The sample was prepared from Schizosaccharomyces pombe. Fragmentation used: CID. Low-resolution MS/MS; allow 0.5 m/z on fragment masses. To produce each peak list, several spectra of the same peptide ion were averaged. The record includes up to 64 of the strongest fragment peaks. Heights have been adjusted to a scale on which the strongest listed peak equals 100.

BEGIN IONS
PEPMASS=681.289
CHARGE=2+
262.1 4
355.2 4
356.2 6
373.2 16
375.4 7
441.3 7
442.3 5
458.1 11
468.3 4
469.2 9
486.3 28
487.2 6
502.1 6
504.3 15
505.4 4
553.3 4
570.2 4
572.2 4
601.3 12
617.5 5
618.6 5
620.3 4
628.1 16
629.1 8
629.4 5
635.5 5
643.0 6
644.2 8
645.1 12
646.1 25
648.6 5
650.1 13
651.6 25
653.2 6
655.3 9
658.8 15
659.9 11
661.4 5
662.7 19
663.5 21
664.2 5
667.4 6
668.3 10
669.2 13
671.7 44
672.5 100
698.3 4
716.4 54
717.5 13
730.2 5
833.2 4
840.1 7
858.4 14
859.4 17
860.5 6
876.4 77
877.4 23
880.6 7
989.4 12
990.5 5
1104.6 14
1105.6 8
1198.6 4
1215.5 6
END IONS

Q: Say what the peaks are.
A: 262.1: y2; 375.4: y3; 504.3: y4; 716.4: y6; 876.4: y7; 989.4: y8; 1104.6: y9; 373.2: b3; 486.3: b4; 858.4: b7; 1215.5: b10; 698.3: y6-H2O; 859.4: y7-NH3; 355.2: b3-H2O; 468.3: b4-H2O; 469.2: b4-NH3; 601.3: y5-H2O or y10²⁺; 672.5: precursor-H2O²⁺; 505.4: y4 isotope; 717.5: y6 isotope; 860.5: y7-NH3 isotope; 877.4: y7 isotope; 990.5: y8 isotope; 1105.6: y9 isotope

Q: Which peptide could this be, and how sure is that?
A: C(cam)PDIC(cam)PDELDK (near certain, 99%)